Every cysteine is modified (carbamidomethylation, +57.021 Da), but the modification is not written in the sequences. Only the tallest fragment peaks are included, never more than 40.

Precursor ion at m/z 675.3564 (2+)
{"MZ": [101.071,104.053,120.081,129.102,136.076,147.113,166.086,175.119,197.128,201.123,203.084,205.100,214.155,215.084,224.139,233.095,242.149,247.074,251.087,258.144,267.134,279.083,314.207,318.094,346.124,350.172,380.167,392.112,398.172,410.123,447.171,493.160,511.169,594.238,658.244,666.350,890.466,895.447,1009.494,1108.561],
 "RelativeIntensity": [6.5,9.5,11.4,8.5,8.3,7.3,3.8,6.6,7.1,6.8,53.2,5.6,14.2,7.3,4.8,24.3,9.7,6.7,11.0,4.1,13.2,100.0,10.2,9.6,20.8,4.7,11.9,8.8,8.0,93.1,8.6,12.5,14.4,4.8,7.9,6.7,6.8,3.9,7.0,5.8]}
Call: QLVNSSFADLQK
Probability correct: 85%
Could also be: none of these (15%)
PTMs: none | Chemical formula: C59H96N16O20 | Calculated monoisotopic mass: 1348.6987 Da | Mass error: -0.3 ppm | Precursor neutral mass: 1348.698 Da | Residues the ladder does not order: Q1-L2, S5-Q11
Peak annotations:
a2 214.155
Imm-F 120.081
b2 242.149
y1-H2O 129.102
y1 147.113
y9 1009.494
precursor-H2O++ 666.350
a1 101.071
y10 1108.561
b2-H2O 224.139
y2-NH3 258.144
y8 895.447

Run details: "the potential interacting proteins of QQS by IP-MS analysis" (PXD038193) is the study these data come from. The sample is from Arabidopsis thaliana. The study looks for proteins that interact with QQS in Arabidopsis anthers at flower stages 12-15. Anthers from plants overexpressing tagged QQS (35S:QQS-Flag or 35S:QQS-GFP) and from wild type were immunoprecipitated with anti-FLAG or anti-GFP and analysed by MS. Wild type serves as the background control for each tag. Experimental condition: material: anthers; time: flower stage 12-15; genotype: QQS overexpression (35S:QQS-Flag); extract: anti-FLAG immunoprecipitation. The proteins were cleaved with trypsin. The spectra come from LTQ, and fragmentation was by HCD.